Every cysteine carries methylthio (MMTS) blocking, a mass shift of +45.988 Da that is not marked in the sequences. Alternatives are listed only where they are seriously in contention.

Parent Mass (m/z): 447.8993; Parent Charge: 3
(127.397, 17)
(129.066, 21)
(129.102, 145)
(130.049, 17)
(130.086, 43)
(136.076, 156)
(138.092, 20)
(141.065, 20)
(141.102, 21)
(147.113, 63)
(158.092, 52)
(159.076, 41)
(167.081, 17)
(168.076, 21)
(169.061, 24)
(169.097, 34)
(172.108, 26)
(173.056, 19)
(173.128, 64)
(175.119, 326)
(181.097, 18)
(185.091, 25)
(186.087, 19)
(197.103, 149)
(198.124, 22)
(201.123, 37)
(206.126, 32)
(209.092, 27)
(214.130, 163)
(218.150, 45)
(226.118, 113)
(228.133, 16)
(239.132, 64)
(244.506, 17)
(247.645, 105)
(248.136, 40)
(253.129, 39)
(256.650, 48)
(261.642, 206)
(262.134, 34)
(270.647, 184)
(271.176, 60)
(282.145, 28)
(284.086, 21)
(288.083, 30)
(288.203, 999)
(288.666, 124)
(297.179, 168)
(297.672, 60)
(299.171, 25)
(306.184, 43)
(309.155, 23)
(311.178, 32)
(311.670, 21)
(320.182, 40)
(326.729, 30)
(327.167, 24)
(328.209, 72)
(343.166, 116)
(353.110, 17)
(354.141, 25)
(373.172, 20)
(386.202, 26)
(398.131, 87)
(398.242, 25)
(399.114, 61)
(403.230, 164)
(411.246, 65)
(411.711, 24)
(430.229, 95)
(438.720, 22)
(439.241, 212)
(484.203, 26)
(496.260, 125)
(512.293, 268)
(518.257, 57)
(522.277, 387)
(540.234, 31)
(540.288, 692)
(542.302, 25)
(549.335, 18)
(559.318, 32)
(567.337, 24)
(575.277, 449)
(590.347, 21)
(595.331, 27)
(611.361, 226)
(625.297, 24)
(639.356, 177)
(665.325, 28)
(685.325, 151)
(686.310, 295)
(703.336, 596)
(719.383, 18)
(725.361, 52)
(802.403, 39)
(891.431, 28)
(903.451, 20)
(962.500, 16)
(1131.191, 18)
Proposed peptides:
1. GRPQTVQGDDIR, 0.99
Calculated monoisotopic mass: 1340.6797 Da | Share of listed intensity explained: 71% | Backbone bonds with an ion: 9 of 11 | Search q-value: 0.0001 | Stretches of unproven order: G1-R2, P3-Q4
Interpreted peaks:
* 288.203 = y2
* 540.288 = b5
* 703.336 = y6
* 575.277 = y5
* 522.277 = b5-18
* 175.119 = y1
* 686.310 = y6-17
* 512.293 = a5
* 611.361 = a6
* 439.241 = b4
* 261.642 = b5-18^2+
* 270.647 = b5^2+
* 639.356 = b6
* 403.230 = y3
* 214.130 = b2
* 685.325 = y6-18
* 197.103 = b2-17
* 343.166 = y6-18^2+
* 226.118 = internal PQ
* 411.246 = a4
* 173.128 = internal TV-28
* 271.176 = y2-17
* 518.257 = y4
* 158.092 = y1-17
* 320.182 = b6^2+
* 802.403 = y7
* 201.123 = internal TV
* 262.134 = b5-17^2+
* 288.083 = internal GDD
* 386.202 = y3-17
* 327.167 = internal PQT
* 309.155 = internal PQT-18
* 198.124 = internal PQ-28
* 311.670 = b6-17^2+
* 903.451 = y8
* 173.056 = internal GD
* 186.087 = internal QG
* 228.133 = internal VQ

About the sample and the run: The sample was taken from Marchantia polymorpha. The protease here was trypsin. Spectra were recorded on Orbitrap Exploris 480 using HCD fragmentation.